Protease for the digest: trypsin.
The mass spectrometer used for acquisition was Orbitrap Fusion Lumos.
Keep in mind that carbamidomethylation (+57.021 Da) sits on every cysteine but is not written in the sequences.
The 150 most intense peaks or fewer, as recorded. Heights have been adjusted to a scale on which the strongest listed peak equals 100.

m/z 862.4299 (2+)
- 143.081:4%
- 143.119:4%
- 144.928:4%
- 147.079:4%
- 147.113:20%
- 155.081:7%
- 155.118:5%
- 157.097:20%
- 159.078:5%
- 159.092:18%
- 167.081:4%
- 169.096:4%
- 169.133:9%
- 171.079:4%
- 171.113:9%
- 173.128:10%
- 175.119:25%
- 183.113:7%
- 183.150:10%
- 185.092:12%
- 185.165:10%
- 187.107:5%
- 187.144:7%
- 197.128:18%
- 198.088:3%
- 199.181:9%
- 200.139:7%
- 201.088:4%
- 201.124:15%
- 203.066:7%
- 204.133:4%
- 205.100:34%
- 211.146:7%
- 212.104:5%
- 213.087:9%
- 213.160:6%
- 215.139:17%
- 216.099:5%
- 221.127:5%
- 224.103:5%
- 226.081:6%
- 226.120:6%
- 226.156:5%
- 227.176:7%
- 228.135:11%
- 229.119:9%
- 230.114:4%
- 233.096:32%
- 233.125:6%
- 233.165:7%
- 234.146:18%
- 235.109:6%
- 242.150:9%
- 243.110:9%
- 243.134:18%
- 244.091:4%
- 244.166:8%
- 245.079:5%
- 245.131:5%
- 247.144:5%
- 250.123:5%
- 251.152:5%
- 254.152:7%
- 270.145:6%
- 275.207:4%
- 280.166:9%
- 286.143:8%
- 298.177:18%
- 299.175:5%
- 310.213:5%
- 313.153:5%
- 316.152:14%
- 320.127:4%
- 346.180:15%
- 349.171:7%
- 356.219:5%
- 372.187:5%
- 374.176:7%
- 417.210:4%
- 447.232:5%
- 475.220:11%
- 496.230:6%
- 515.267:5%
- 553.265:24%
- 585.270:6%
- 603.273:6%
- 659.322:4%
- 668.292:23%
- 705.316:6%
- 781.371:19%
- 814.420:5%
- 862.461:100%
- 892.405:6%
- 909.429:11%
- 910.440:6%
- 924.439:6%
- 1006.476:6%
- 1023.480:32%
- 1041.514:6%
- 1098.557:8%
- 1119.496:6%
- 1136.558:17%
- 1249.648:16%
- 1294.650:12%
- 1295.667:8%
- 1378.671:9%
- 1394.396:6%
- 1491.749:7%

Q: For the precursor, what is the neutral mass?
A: First m/z − 1.00728, then × 2: 1722.845 Da.

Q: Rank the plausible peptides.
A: {"TMLELLNQLDGFDSK": "near certain"}

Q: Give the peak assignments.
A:
147.113  y1
205.100  a2
233.096  b2
234.146  y2
320.127  internal-DGF
346.180  b3
349.171  y3
356.219  internal-LEL
374.176  internal-MLE
475.220  b4
553.265  y5
668.292  y6
781.371  y7
892.405  y8-NH3
909.429  y8
910.440  y8 iso1
1023.480  y9
1136.558  y10
1249.648  y11
1378.671  y12
1491.749  y13